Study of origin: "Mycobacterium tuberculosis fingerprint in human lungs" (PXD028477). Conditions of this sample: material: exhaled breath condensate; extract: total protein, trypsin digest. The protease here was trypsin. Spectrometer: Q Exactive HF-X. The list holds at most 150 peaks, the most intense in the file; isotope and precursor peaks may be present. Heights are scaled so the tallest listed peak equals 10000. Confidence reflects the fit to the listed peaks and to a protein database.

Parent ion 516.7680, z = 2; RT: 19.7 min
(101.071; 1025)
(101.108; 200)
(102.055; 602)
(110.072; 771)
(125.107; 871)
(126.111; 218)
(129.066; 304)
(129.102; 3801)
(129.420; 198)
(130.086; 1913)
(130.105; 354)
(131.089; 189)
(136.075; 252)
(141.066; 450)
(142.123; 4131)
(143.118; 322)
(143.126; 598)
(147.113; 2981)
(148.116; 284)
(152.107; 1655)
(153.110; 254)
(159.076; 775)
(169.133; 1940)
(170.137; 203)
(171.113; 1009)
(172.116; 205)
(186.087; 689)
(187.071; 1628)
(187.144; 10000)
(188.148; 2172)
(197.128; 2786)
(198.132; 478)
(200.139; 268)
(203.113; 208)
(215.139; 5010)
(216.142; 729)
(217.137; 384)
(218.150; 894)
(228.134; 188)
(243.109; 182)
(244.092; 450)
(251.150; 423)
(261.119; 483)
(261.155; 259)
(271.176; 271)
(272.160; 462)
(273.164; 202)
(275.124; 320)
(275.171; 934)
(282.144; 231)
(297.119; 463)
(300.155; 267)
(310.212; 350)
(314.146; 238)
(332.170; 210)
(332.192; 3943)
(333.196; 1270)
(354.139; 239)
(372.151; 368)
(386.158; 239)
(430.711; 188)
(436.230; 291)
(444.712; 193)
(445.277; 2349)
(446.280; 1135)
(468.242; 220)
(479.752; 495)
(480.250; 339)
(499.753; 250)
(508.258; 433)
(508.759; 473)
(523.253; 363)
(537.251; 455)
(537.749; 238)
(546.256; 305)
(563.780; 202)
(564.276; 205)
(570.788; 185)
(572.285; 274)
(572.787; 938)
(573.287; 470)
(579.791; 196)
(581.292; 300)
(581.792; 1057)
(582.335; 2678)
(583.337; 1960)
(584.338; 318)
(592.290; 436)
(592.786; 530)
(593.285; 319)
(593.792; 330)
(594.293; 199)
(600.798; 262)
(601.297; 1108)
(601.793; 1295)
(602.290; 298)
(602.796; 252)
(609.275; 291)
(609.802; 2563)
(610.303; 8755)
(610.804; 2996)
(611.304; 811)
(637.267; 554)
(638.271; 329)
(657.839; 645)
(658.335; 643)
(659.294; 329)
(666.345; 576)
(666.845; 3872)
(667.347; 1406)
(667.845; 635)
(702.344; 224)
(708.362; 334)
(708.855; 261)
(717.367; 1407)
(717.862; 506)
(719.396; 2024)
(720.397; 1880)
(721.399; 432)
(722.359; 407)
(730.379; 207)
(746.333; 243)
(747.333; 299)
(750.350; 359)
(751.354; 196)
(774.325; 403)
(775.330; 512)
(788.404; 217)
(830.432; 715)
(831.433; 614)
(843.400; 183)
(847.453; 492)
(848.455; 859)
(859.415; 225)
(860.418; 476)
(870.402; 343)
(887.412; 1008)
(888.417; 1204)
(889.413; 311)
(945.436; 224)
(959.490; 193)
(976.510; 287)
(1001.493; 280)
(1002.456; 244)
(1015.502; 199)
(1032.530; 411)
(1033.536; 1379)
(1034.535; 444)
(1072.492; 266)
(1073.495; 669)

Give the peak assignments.
147.113 -> y1 +K; 218.150 -> y2 +A; 275.171 -> y3 +G; 332.192 -> y4 +G; 445.277 -> y5 +L; 582.335 -> y6 +H; 719.396 -> y7 +H; 847.453 -> y8 +Q; 186.087 -> b2 +GQ; 314.146 -> b3 +Q; 129.102 -> y1-H2O; 130.086 -> y1-NH3; 200.139 -> y2-H2O; 830.432 -> y8-NH3; 297.119 -> b3-NH3; 508.258 -> prec-NH3^2; 1032.530 -> prec; 228.134 -> int. LGG; 101.071 -> immonium Q; 101.108 -> immonium K; 110.072 -> immonium H; 130.105 -> y1-H2O 13C; 131.089 -> y1-NH3 13C; 148.116 -> y1 13C; 333.196 -> y4 13C; 446.280 -> y5 13C; 508.759 -> prec-NH3^2 13C; 583.337 -> y6 13C; 584.338 -> y6 13C2; 720.397 -> y7 13C; 721.399 -> y7 13C2; 831.433 -> y8-NH3 13C

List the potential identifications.
GQQHHLGGAK [99%]

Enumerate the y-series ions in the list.
y1, y2, y3, y4, y5, y6, y7 and y8.

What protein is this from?
Fibrinogen gamma chain (FGG, P02679, Homo sapiens), residues 423 to 432.

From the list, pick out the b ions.
b2 and b3.

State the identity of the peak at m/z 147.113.
The ion y1 accounts for m/z 147.113: the last residue (K), charge 1+.